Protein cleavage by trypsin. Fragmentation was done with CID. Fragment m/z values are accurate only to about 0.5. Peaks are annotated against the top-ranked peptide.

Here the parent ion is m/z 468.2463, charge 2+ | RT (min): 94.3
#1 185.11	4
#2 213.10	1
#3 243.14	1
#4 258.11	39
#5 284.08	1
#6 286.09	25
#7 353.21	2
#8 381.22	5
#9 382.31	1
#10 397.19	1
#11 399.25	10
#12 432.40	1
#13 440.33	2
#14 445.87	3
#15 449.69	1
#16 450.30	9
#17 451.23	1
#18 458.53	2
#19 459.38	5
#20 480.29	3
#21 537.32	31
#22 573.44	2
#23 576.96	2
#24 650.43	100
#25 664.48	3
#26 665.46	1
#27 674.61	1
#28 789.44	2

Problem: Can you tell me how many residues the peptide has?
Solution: Length: 8 residues.

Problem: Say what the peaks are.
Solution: 258.11 = a2, 286.09 = b2, 381.22 = b3-H2O, 382.31 = b3-H2O M+1, 399.25 = b3, 459.38 = p-H2O 2+, 480.29 = y4, 537.32 = y5, 650.43 = y6, 789.44 = b7

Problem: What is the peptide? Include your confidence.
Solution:
  (+57.02)-DILGGFEK - high, 85%
  other - very low, 15%

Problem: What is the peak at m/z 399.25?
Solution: The peak at m/z 399.25 is the ion b3, which here means the first 3 residues (DIL), charge 1+.

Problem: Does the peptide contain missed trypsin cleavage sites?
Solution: None present.

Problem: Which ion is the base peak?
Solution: m/z 650.43 = y6; the last 6 residues (LGGFEK), charge 1+.

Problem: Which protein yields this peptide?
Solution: Dihydrolipoyl dehydrogenase (pdhD, P0A0E8), residues 210 to 217; it is shared, with other genes numbering 5.